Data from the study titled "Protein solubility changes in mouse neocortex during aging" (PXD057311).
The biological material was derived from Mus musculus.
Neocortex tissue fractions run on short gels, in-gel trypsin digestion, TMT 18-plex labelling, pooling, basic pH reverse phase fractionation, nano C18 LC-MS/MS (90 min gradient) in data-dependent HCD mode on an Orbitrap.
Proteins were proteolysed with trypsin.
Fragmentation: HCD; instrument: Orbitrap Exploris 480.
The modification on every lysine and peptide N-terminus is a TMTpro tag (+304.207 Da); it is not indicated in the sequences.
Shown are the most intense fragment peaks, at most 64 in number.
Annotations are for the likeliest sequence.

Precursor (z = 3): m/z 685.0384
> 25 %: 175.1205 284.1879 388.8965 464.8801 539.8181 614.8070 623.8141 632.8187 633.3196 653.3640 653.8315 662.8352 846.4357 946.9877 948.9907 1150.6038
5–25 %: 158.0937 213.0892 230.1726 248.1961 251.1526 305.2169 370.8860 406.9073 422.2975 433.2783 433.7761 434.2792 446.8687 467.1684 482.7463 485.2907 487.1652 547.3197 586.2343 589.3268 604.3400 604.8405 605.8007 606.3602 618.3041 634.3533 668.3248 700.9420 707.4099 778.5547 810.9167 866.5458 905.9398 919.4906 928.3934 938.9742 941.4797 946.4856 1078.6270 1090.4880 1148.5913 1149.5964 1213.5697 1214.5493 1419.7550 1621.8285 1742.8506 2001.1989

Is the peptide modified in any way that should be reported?
No, none.

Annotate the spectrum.
175.1205: y1 +R | 866.5458: y5 | 433.7761: y5^2 | 1078.6270: y7 +PD | 539.8181: y7^2 | 604.3400: y8^2 +E | 1419.7550: y10 +PD | 810.9167: y13^2 +GGS | 433.2783: b1 +Q | 547.3197: b3 +GG | 634.3533: b4 +S | 846.4357: b6 +PD | 158.0937: y1-NH3 | 606.3602: a4 | 305.2169: cleaved tag | 434.2792: y5^2 13C | 604.8405: y8^2 13C

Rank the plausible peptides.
{"QGGSPDEPDSKATR": 0.99}

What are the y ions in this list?
y1, y5, y7, y8, y10 and y13.